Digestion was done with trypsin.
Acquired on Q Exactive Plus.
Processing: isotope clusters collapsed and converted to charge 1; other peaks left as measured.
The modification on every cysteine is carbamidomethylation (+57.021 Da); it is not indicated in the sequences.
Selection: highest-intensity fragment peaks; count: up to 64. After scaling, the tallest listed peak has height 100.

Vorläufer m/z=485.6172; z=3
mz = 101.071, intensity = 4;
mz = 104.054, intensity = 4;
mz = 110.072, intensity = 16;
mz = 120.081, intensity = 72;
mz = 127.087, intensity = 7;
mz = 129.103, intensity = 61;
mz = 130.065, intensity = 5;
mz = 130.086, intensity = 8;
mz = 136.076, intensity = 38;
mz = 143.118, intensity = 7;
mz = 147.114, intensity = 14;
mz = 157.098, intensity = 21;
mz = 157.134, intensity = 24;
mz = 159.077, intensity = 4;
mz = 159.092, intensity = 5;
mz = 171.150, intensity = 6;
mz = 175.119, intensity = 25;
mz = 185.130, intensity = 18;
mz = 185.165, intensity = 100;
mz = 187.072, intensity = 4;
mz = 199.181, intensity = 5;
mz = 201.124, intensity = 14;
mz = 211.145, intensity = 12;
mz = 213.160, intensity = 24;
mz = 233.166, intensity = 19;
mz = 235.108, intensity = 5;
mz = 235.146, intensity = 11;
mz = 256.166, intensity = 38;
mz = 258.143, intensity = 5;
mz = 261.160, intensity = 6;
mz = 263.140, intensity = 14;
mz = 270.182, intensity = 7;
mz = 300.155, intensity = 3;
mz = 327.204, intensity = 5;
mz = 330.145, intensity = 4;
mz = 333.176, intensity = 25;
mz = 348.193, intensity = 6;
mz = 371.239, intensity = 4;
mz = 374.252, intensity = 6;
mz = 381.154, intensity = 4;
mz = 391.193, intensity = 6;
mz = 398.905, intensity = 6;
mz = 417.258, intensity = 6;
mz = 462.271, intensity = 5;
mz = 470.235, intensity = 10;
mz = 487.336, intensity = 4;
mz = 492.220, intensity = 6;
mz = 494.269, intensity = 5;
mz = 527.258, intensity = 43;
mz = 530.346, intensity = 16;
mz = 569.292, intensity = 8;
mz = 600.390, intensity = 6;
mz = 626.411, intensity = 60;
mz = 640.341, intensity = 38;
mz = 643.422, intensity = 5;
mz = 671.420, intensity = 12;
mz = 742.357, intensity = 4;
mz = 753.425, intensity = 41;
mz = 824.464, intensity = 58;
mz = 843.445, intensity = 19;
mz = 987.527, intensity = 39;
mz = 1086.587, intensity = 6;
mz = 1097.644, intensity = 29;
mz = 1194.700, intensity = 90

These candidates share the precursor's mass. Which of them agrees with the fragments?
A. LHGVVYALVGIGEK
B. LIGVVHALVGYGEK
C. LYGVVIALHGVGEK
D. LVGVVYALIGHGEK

Choose D, LVGVVYALIGHGEK.

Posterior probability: 99%
Matched peaks: 110.07: Imm-H, 129.10: y1-H2O, 130.09: y1-NH3, 136.08: Imm-Y, 147.11: y1, 157.10: int. VG, 157.13: int. AL-CO, 159.08: int. GE-CO, 185.13: int. AL, 185.17: a2, 187.07: int. GE, 213.16: b2, 235.11: int. YA, 235.15: int. VY-CO, 256.17: int. VGV, 258.14: y2-H2O, 263.14: int. VY, 270.18: b3, 333.18: y3, 348.19: int. YAL, 381.15: int. GHGE, 470.24: y4, 494.27: y9++, 527.26: y5, 640.34: y6, 753.43: y7, 824.46: y8, 987.53: y9, 1086.59: y10